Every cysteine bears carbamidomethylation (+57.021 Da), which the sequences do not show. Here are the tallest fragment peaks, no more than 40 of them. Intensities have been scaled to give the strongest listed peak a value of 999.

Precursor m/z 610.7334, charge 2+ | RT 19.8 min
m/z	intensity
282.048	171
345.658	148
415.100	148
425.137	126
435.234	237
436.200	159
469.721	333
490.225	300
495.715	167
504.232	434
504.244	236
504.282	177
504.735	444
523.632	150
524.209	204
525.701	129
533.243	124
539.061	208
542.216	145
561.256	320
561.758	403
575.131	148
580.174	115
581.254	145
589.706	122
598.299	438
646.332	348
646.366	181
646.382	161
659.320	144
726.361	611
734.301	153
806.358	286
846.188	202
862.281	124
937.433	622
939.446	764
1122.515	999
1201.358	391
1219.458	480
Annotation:
- b3, 415.100
- y3, 436.200
- b4, 575.131
- y5, 646.332
- y6, 806.358
Sequence: GNY[+79.9663]CPICTR
Probability: 0.90
Mods: phosphorylation on Y3
Molecular formula: C46H74N15O18PS2
Calculated mass: 1219.4515 Da
Mass error: +0.6 ppm
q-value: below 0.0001
Taxon: Homo sapiens

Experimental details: The sample material stems from Homo sapiens. The sample: strain: HEK293T; material: cell lysate; extract: TiO2 phosphopeptide enrichment. The proteins underwent trypsin digestion.